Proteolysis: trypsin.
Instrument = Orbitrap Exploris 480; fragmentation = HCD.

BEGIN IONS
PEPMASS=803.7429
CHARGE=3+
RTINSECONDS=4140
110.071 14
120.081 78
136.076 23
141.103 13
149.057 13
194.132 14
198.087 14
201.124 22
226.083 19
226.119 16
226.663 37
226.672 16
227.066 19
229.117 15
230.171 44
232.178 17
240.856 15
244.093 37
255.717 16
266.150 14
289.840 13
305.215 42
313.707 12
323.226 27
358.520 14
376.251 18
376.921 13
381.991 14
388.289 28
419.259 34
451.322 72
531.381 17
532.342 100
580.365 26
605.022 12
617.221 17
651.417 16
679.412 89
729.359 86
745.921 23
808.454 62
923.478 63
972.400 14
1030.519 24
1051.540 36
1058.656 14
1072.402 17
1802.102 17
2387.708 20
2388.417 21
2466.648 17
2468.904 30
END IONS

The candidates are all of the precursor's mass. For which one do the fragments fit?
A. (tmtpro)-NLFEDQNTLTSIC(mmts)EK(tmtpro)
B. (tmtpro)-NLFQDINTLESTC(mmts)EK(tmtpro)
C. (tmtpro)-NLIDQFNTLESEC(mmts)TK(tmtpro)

Candidate A, (tmtpro)-NLFEDQNTLTSIC(mmts)EK(tmtpro).

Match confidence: very strong
Identified fragments:
imm F	120.081
internal SI	201.124
internal DQ	244.093
tag ion	305.215
b1+	419.259
y1+	451.322
b2+	532.342
y2+	580.365
a3+	651.417
b3+	679.412
y3+	729.359
b4+	808.454
b5+	923.478
y6+	1030.519
b6+	1051.540